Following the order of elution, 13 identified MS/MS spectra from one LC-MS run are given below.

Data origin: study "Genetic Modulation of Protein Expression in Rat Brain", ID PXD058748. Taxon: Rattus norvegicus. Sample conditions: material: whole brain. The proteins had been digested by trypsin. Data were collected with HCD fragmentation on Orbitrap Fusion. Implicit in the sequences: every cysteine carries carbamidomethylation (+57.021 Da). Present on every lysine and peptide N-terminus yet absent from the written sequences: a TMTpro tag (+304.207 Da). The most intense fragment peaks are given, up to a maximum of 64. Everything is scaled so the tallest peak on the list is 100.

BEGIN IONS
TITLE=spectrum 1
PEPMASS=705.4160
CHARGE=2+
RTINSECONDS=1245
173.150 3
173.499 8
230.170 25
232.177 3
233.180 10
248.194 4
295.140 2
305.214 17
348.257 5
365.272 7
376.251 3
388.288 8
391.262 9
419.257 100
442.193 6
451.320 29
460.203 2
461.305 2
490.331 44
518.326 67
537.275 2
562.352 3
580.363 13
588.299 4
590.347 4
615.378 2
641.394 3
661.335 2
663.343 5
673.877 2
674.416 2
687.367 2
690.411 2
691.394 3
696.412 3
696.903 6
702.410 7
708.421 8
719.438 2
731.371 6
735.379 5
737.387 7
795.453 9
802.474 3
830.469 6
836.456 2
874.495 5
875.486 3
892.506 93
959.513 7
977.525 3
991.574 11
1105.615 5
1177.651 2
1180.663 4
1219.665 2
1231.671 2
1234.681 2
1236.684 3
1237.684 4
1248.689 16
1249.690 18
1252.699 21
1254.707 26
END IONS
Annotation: y1+ at 451.32; y2+ at 580.36; y3+ at 708.42; y4+ at 795.45; y5+ at 892.51; y6+ at 991.57; b1+ at 419.26; b2+ at 518.33; b3+ at 615.38; b4+ at 702.41; b5+ at 830.47; b6+ at 959.51; y2-H2O+ at 562.35; y3-H2O+ at 690.41; y3-NH3+ at 691.39; y5-H2O+ at 874.50; y5-NH3+ at 875.49; a1+ at 391.26; a2+ at 490.33; a4+ at 674.42; a5+ at 802.47; prec-H2O++ at 696.41; prec-NH3++ at 696.90; int. PSQE at 442.19; cleaved tag at 305.21
First choice: NVPSQEK
ID confidence: confident
PTMs: only the fixed ones | Share of listed intensity explained: 66% | Cleavages seen: 6 of 6 | Residues the ladder does not order: none

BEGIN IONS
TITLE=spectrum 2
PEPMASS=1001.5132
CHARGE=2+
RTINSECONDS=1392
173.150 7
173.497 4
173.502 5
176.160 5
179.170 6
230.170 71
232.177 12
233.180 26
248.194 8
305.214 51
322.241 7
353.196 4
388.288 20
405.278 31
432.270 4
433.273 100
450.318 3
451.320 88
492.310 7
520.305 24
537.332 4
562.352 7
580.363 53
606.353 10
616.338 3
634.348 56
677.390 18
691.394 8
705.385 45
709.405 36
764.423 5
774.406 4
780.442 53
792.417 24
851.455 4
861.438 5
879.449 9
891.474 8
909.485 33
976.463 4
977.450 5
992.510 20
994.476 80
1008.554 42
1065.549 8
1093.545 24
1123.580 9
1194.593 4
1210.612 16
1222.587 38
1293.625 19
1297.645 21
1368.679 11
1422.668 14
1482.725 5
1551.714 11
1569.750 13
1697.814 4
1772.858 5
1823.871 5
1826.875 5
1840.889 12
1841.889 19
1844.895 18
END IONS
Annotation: y1+ at 451.32; y2+ at 580.36; y3+ at 709.41; y4+ at 780.44; y5+ at 909.49; y6+ at 1008.55; y7+ at 1123.58; y8+ at 1210.61; y9+ at 1297.65; y10+ at 1368.68; y11+ at 1482.73; y12+ at 1569.75; b1+ at 433.27; b2+ at 520.31; b3+ at 634.35; b4+ at 705.39; b5+ at 792.42; b6+ at 879.45; b7+ at 994.48; b8+ at 1093.55; b9+ at 1222.59; b10+ at 1293.63; b11+ at 1422.67; b12+ at 1551.71; y2-H2O+ at 562.35; y3-H2O+ at 691.39; y5-H2O+ at 891.47; b3-H2O+ at 616.34; b5-H2O+ at 774.41; b6-H2O+ at 861.44; b7-H2O+ at 976.46; b7-NH3+ at 977.45; a1+ at 405.28; a2+ at 492.31; a3+ at 606.35; a4+ at 677.39; a5+ at 764.42; a6+ at 851.46; a8+ at 1065.55; a9+ at 1194.59; prec-H2O++ at 992.51; cleaved tag at 305.21
First choice: QSNASSDVEAEEK
ID confidence: confident
PTMs: only the fixed ones | Share of listed intensity explained: 80% | Cleavages seen: 12 of 12 | From protein: PC4 and SFRS1-interacting protein (Psip1, Q812D1) | Species: Rattus norvegicus | Residues the ladder does not order: none

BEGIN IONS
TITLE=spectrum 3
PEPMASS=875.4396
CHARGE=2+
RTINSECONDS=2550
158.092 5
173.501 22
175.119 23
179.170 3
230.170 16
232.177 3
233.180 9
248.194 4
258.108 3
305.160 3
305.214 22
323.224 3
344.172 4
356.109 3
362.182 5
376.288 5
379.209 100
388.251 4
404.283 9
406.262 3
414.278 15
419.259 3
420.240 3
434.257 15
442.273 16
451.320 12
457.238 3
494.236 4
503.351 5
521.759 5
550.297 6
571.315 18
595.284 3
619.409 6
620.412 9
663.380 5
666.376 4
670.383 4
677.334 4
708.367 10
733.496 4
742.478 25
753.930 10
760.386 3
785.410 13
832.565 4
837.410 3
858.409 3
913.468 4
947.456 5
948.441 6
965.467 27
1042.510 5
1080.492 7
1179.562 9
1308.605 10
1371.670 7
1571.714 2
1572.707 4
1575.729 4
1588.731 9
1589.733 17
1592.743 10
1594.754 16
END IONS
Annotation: y1+ at 175.12; y3+ at 379.21; y4+ at 494.24; y5+ at 595.28; y6+ at 708.37; y7+ at 837.41; y8+ at 965.47; y9+ at 1080.49; y10+ at 1179.56; y11+ at 1308.61; b1+ at 442.27; b2+ at 571.32; b3+ at 670.38; b4+ at 785.41; b5+ at 913.47; b6+ at 1042.51; b6++ at 521.76; b9+ at 1371.67; y1-NH3+ at 158.09; y2-NH3+ at 305.16; y3-NH3+ at 362.18; y8-H2O+ at 947.46; y8-NH3+ at 948.44; b9-H2O++ at 677.33; a1+ at 414.28; int. QE at 258.11; cleaved tag at 305.21
First choice: HEVDQELTDGFR
ID confidence: confident
PTMs: only the fixed ones | Share of listed intensity explained: 55% | Cleavages seen: 10 of 11 | From protein: Torsin-1A-interacting protein 1 (Tor1aip1, Q5PQX1) | Species: Rattus norvegicus | Residues the ladder does not order: G10-F11

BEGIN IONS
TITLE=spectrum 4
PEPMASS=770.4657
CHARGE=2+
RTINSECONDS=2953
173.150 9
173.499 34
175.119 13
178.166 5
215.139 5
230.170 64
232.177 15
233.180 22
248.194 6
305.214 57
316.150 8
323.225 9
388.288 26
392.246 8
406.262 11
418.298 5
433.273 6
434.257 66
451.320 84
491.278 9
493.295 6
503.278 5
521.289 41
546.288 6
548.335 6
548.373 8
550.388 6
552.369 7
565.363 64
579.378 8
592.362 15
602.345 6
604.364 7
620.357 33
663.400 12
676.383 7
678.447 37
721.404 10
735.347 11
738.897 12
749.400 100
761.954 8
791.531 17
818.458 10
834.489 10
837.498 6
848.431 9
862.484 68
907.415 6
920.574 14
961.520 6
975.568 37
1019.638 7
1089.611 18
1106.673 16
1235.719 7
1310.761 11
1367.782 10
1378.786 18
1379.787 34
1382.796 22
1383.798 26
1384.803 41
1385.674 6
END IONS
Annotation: y1+ at 451.32; y2+ at 565.36; y3+ at 678.45; y4+ at 791.53; y5+ at 920.57; y6+ at 1019.64; y7+ at 1106.67; b1+ at 434.26; b2+ at 521.29; b3+ at 620.36; b4+ at 749.40; b5+ at 862.48; b6+ at 975.57; b7+ at 1089.61; y2-NH3+ at 548.34; b2-H2O+ at 503.28; b3-H2O+ at 602.35; a1+ at 406.26; a2+ at 493.30; a3+ at 592.36; a4+ at 721.40; a5+ at 834.49; prec-NH3++ at 761.95; int. SVE at 316.15; cleaved tag at 305.21
First choice: ESVEIINK
ID confidence: confident
PTMs: only the fixed ones | Share of listed intensity explained: 58% | Cleavages seen: 7 of 7 | From protein: Ornithine aminotransferase, mitochondrial (Oat, P04182) | Species: Rattus norvegicus | Residues the ladder does not order: none

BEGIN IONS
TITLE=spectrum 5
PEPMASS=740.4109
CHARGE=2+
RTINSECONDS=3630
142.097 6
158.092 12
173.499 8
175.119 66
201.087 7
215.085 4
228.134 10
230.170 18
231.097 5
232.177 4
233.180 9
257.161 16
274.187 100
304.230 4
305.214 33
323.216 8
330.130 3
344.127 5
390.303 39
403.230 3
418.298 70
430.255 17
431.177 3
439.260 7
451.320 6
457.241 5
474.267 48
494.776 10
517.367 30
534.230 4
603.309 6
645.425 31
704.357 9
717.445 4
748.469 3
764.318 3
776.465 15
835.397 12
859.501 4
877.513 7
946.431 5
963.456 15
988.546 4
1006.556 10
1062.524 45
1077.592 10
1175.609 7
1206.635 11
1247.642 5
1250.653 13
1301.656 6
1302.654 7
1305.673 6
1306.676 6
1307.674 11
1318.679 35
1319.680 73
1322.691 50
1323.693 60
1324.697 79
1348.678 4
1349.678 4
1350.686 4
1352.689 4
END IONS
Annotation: y1+ at 175.12; y2+ at 274.19; y3+ at 403.23; y4+ at 474.27; y5+ at 603.31; y6+ at 704.36; y7+ at 835.40; y8+ at 963.46; y9+ at 1062.52; b1+ at 418.30; b2+ at 517.37; b3+ at 645.43; b4+ at 776.47; b5+ at 877.51; b6+ at 1006.56; b7+ at 1077.59; b8+ at 1206.64; y1-NH3+ at 158.09; y2-NH3+ at 257.16; y4-NH3+ at 457.24; y8-NH3+ at 946.43; b5-H2O+ at 859.50; b6-H2O+ at 988.55; a1+ at 390.30; a4+ at 748.47; int. EA at 201.09; int. VQ at 228.13; int. TE at 231.10; int. EAE at 330.13; int. TEAE at 431.18; cleaved tag at 305.21
First choice: IVQMTEAEVR
ID confidence: confident
PTMs: only the fixed ones | Share of listed intensity explained: 57% | Cleavages seen: 9 of 9 | Residues the ladder does not order: none

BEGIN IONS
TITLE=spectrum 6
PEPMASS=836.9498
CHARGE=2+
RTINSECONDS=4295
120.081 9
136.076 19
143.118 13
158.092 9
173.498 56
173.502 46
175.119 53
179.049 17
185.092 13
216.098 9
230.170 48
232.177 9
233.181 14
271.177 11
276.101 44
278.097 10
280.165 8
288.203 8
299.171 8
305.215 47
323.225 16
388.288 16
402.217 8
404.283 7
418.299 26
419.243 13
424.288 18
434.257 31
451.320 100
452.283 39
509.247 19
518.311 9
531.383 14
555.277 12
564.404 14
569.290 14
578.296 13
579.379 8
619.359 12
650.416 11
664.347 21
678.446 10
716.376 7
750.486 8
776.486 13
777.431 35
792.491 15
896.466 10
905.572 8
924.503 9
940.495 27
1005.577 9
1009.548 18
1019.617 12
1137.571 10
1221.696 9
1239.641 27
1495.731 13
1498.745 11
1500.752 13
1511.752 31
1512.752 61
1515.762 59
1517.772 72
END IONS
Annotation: y1+ at 175.12; y2+ at 288.20; y3+ at 419.24; y4+ at 518.31; y5+ at 619.36; y7+ at 896.47; y8+ at 1009.55; y10+ at 1239.64; b1+ at 434.26; b3+ at 664.35; b4+ at 777.43; b5+ at 940.50; y1-NH3+ at 158.09; y2-NH3+ at 271.18; y3-NH3+ at 402.22; y6-NH3+ at 716.38; b7-H2O+ at 1137.57; Imm-Y at 136.08; cleaved tag at 305.22
First choice: ETELYNTVMLR
ID confidence: confident
PTMs: only the fixed ones | Share of listed intensity explained: 28% | Cleavages seen: 9 of 10 | From protein: Activin receptor type-1 (Acvr1, P80201) | Species: Rattus norvegicus | Residues the ladder does not order: T2-E3

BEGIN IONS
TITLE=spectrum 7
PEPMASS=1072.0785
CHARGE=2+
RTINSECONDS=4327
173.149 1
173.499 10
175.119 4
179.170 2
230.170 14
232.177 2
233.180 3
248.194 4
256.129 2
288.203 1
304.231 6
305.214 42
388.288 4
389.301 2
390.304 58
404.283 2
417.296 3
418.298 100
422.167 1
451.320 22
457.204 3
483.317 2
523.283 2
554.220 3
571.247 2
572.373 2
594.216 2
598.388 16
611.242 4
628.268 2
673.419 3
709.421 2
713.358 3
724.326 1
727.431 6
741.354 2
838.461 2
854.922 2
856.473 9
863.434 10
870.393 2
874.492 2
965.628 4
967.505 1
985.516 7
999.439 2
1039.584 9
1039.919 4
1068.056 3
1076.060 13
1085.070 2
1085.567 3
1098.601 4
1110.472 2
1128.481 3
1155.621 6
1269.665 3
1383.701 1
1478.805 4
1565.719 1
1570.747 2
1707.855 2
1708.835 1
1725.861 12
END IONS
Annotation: y1+ at 451.32; y2+ at 598.39; y3+ at 727.43; y4+ at 856.47; y5+ at 985.52; y6+ at 1098.60; y7+ at 1155.62; y8+ at 1269.67; y9+ at 1383.70; y13+ at 1725.86; y13++ at 863.43; b1+ at 418.30; b3+ at 572.37; b4+ at 673.42; b6+ at 874.49; y3-H2O+ at 709.42; y4-H2O+ at 838.46; y5-H2O+ at 967.51; y13-H2O+ at 1707.86; y13-NH3+ at 1708.84; y13-NH3++ at 854.92; a1+ at 390.30; int. PGT at 256.13; int. PGTSN at 457.20; int. PGTSNN at 571.25; cleaved tag at 305.21
First choice: IPGTSNNGLEEEFK
ID confidence: confident
PTMs: only the fixed ones | Share of listed intensity explained: 70% | Cleavages seen: 12 of 13 | Residues the ladder does not order: P2-G3

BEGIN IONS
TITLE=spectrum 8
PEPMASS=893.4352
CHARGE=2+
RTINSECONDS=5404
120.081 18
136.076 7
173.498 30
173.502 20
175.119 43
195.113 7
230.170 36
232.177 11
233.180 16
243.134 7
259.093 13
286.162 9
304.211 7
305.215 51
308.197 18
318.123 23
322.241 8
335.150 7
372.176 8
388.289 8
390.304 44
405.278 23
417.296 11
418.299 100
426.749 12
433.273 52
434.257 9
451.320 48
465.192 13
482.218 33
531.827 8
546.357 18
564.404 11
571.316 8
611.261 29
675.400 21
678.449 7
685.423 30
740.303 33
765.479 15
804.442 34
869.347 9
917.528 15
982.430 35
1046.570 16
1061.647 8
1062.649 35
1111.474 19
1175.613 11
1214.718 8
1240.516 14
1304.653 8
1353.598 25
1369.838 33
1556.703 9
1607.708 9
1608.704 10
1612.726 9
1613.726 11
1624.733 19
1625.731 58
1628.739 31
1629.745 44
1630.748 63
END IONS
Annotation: y1+ at 175.12; y2+ at 335.15; y3+ at 482.22; y4+ at 611.26; y5+ at 740.30; y6+ at 869.35; y7+ at 982.43; y8+ at 1111.47; y9+ at 1240.52; y10+ at 1353.60; b1+ at 433.27; b2+ at 546.36; b3+ at 675.40; b4+ at 804.44; b5+ at 917.53; b6+ at 1046.57; b7+ at 1175.61; b8+ at 1304.65; y2-NH3+ at 318.12; y3-NH3+ at 465.19; a1+ at 405.28; int. LEE at 372.18; Imm-F at 120.08; cleaved tag at 305.22
First choice: QLEELEEEFCR
ID confidence: confident
PTMs: only the fixed ones | Share of listed intensity explained: 40% | Cleavages seen: 10 of 10 | From protein: Rho guanine nucleotide exchange factor 1 (Arhgef1, Q9Z1I6) | Species: Rattus norvegicus | Residues the ladder does not order: none

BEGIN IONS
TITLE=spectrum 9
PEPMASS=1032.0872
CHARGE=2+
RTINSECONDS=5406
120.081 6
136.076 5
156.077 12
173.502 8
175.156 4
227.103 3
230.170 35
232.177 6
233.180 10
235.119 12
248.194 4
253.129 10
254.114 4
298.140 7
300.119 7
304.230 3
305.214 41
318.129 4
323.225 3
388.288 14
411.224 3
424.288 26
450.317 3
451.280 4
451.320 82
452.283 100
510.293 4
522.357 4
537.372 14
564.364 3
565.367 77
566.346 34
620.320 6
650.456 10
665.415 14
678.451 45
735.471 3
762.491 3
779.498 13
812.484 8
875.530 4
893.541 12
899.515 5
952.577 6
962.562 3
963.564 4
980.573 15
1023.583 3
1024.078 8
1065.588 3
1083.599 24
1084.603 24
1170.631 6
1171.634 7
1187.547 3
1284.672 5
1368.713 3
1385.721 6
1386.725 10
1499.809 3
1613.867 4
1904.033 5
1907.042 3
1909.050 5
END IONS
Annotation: y1+ at 451.32; y2+ at 566.35; y3+ at 665.42; y4+ at 812.48; y5+ at 899.52; y7+ at 1083.60; y8+ at 1170.63; y9+ at 1284.67; y10+ at 1385.72; b1+ at 452.28; b2+ at 565.37; b3+ at 678.45; b4+ at 779.50; b5+ at 893.54; b6+ at 980.57; y7-H2O+ at 1065.59; b5-H2O+ at 875.53; b6-H2O+ at 962.56; a1+ at 424.29; a2+ at 537.37; a3+ at 650.46; a6+ at 952.58; Imm-F at 120.08; cleaved tag at 305.21; b6-H2O+ 13C at 963.56; y7+ 13C at 1084.60; y8+ 13C at 1171.63; y10+ 13C at 1386.73
First choice: FLITNSPSSFVDK
ID confidence: confident
PTMs: only the fixed ones | Share of listed intensity explained: 73% | Cleavages seen: 11 of 12 | Residues the ladder does not order: P7-S8

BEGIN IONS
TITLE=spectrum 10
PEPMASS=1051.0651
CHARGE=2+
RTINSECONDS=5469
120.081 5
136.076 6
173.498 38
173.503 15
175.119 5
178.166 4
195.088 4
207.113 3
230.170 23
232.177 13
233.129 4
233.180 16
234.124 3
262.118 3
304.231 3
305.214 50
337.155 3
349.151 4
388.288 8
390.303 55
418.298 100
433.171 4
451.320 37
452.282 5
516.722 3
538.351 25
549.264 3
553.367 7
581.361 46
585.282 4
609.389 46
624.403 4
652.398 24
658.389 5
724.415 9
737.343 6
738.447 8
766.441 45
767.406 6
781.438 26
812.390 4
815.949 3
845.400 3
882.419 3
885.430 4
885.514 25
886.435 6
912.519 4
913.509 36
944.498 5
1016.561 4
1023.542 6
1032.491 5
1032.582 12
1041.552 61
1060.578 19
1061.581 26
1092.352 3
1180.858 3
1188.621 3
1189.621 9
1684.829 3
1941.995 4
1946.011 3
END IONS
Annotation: y1+ at 451.32; y2+ at 538.35; y3+ at 609.39; y4+ at 724.42; y5+ at 781.44; y6+ at 944.50; y7+ at 1041.55; y8+ at 1188.62; b1+ at 418.30; b2+ at 581.36; b3+ at 652.40; b4+ at 766.44; b5+ at 913.51; b6+ at 1060.58; y7-H2O+ at 1023.54; a1+ at 390.30; a2+ at 553.37; a3+ at 624.40; a4+ at 738.45; a5+ at 885.51; a6+ at 1032.58; int. NF-CO at 234.12; int. NF at 262.12; int. YAN at 349.15; int. PYGD at 433.17; Imm-F at 120.08; Imm-Y at 136.08; cleaved tag at 305.21
First choice: IYANFFPYGDASK
ID confidence: confident
PTMs: only the fixed ones | Share of listed intensity explained: 72% | Cleavages seen: 12 of 12 | Residues the ladder does not order: none

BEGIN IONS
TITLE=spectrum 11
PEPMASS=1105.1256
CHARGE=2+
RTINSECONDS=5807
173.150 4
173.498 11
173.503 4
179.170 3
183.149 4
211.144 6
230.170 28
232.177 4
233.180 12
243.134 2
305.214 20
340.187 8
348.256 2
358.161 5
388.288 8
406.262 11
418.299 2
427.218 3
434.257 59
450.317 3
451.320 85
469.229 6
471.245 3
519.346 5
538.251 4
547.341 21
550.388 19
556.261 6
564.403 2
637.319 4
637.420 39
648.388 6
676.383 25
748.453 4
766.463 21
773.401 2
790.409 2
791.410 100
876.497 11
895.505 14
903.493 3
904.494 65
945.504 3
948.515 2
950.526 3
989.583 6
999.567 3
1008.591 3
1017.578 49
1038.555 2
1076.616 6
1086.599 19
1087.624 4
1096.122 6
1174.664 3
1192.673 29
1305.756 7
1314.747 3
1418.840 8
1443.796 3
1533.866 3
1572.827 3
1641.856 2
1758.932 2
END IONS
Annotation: y1+ at 451.32; y2+ at 550.39; y3+ at 637.42; y4+ at 766.46; y5+ at 895.51; y6+ at 1008.59; y8+ at 1192.67; y9+ at 1305.76; y10+ at 1418.84; y11+ at 1533.87; b1+ at 434.26; b2+ at 547.34; b3+ at 676.38; b4+ at 791.41; b5+ at 904.49; b6+ at 1017.58; b9+ at 1314.75; b10+ at 1443.80; b11+ at 1572.83; b13+ at 1758.93; y4-H2O+ at 748.45; y7-H2O+ at 1087.62; y8-H2O+ at 1174.66; b4-H2O+ at 773.40; b6-H2O+ at 999.57; b7-H2O+ at 1086.60; b12-H2O+ at 1641.86; a1+ at 406.26; a2+ at 519.35; a3+ at 648.39; a5+ at 876.50; a6+ at 989.58; prec-H2O++ at 1096.12; int. PL-CO at 183.15; int. PL at 211.14; int. LE at 243.13; int. PLE at 340.19; int. LED at 358.16; int. SPLE at 427.22; int. PLEE at 469.23; int. LEDL at 471.25; int. PLEES at 556.26; cleaved tag at 305.21
First choice: ELEDLLSPLEESVK
ID confidence: confident
PTMs: only the fixed ones | Share of listed intensity explained: 86% | Cleavages seen: 12 of 13 | From protein: Nuclear pore glycoprotein p62 (Nup62, P17955) | Species: Rattus norvegicus | Residues the ladder does not order: S7-P8

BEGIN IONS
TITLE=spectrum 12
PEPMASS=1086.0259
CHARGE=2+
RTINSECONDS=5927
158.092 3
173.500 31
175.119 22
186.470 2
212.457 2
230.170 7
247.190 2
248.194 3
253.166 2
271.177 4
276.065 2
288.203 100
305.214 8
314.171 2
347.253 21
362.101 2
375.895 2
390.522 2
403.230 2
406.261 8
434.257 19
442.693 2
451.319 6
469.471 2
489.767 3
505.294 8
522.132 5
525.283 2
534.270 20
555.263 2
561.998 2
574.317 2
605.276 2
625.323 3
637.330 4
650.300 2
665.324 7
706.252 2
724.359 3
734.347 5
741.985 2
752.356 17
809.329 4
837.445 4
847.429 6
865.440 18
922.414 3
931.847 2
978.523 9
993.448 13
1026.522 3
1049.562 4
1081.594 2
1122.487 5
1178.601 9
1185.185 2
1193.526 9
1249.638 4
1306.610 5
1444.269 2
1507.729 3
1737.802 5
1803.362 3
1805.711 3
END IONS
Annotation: y1+ at 175.12; y2+ at 288.20; y3+ at 403.23; y4+ at 534.27; y6+ at 809.33; y7+ at 922.41; y8+ at 993.45; y9+ at 1122.49; y10+ at 1193.53; y11+ at 1306.61; y15+ at 1737.80; b1+ at 434.26; b2+ at 505.29; b3+ at 665.32; b4+ at 752.36; b5+ at 865.44; b6+ at 978.52; b7+ at 1049.56; b8+ at 1178.60; b9+ at 1249.64; y1-NH3+ at 158.09; y2-NH3+ at 271.18; b4-H2O+ at 734.35; b5-H2O+ at 847.43; a1+ at 406.26; a3+ at 637.33; a4+ at 724.36; a5+ at 837.45; int. CD at 276.07; int. LAE at 314.17; int. DMD at 362.10; int. CDMD at 522.13; cleaved tag at 305.21
First choice: EACSILAEALCDMDIR
ID confidence: confident
PTMs: only the fixed ones | Share of listed intensity explained: 73% | Cleavages seen: 14 of 15 | From protein: Protein phosphatase 1 regulatory subunit (Ppp1r12b, A6ICC9) | Species: Rattus norvegicus | Residues the ladder does not order: C11-D12

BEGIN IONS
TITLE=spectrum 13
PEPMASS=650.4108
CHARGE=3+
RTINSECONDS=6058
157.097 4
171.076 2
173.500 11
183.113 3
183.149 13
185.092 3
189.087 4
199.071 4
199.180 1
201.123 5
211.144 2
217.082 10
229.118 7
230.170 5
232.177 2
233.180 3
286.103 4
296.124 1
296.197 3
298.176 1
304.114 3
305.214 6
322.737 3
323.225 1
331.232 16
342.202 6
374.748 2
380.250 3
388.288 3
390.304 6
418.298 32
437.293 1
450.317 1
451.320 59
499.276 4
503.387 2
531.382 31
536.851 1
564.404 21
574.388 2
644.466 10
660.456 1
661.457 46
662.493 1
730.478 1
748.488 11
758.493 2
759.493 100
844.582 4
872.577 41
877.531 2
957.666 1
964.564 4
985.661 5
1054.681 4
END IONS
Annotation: y1+ at 451.32; y2+ at 564.40; y3+ at 661.46; y3++ at 331.23; y4+ at 748.49; y4++ at 374.75; y5+ at 877.53; y6+ at 964.56; b1+ at 418.30; b2+ at 531.38; b3+ at 644.47; b4+ at 759.49; b5+ at 872.58; b6+ at 985.66; y4-H2O+ at 730.48; b7-H2O+ at 1054.68; a1+ at 390.30; a2+ at 503.39; a5+ at 844.58; a6+ at 957.67; int. SP-CO at 157.10; int. IS-H2O at 183.11; int. PI-CO at 183.15; int. SP at 185.09; int. SE-CO at 189.09; int. SE-H2O at 199.07; int. IS at 201.12; int. PI at 211.14; int. SE at 217.08; int. LD at 229.12; int. SES-H2O at 286.10; int. SPI at 298.18; int. SES at 304.11; int. ILD at 342.20; cleaved tag at 305.21
First choice: IILDLISESPIK
ID confidence: confident
PTMs: only the fixed ones | Share of listed intensity explained: 90% | Cleavages seen: 11 of 11 | Residues the ladder does not order: none